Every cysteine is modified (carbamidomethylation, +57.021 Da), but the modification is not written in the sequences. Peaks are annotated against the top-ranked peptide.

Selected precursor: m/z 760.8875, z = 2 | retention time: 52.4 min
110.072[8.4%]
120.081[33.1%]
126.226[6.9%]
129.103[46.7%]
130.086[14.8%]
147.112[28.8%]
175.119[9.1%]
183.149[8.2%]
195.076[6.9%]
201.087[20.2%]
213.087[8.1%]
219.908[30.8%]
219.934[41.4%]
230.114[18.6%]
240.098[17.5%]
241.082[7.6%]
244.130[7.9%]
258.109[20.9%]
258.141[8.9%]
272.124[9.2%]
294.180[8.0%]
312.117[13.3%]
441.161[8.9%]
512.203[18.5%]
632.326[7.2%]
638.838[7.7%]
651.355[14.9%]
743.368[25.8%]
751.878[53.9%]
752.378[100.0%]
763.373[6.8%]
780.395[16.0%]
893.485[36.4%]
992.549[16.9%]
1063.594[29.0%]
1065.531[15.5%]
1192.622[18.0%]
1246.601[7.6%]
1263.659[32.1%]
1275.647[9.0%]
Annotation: nothing assigned
Top candidate: no peptide assigned
Observed mass: 1519.760 Da

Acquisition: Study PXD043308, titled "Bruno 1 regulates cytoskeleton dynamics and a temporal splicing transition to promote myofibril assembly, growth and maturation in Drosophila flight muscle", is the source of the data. Sample: Drosophila melanogaster. Sample details: material: flight muscle. Digestion enzyme: trypsin. Spectra were acquired by HCD fragmentation; the instrument was Q Exactive HF.